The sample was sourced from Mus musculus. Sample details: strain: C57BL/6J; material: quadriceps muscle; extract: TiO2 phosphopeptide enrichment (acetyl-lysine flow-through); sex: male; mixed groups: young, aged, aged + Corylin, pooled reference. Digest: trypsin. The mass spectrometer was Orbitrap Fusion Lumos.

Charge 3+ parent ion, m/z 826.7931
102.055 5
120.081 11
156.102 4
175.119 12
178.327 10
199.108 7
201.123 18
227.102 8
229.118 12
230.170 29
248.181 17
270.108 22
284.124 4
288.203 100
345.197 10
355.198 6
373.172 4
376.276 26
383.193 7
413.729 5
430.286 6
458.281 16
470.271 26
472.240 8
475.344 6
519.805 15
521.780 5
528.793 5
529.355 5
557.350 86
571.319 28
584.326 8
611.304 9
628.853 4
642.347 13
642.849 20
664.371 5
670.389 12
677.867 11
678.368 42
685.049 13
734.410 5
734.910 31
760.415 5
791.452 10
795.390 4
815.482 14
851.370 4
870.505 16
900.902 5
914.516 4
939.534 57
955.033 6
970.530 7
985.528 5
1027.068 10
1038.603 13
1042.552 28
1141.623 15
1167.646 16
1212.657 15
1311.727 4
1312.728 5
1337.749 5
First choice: (tmt)-DIVPGDIVEVAVGDK(lac)VPADIR
Certainty: 35%
Lower-ranked matches: (tmt)-DIVPGDIVEVAVGDK(lac)VPADLR (prob. 35%)
These differ only by I and L, which have the same mass.
Ions assigned, taking the likeliest candidate:
  102.055 immonium E
  175.119 y1
  201.123 internal-DI-CO
  229.118 internal-DI
  230.170 cleaved tag
  270.108 internal-PGD
  284.124 internal-PAD
  288.203 y2
  345.197 b1
  373.172 internal-GDK(lac)
  383.193 internal-PGDI
  430.286 a2
  458.281 b2
  472.240 internal-VGDK(lac)
  521.780 y9++
  529.355 a3
  557.350 b3
  571.319 y5
  611.304 internal-PGDIVE
  670.389 y6
  870.505 y7
  939.534 b7
  985.528 y8
  1038.603 b8
  1042.552 y9
  1141.623 y10
  1167.646 b9
  1212.657 y11
  1311.727 y12
  1312.728 y12 iso1
  1337.749 b11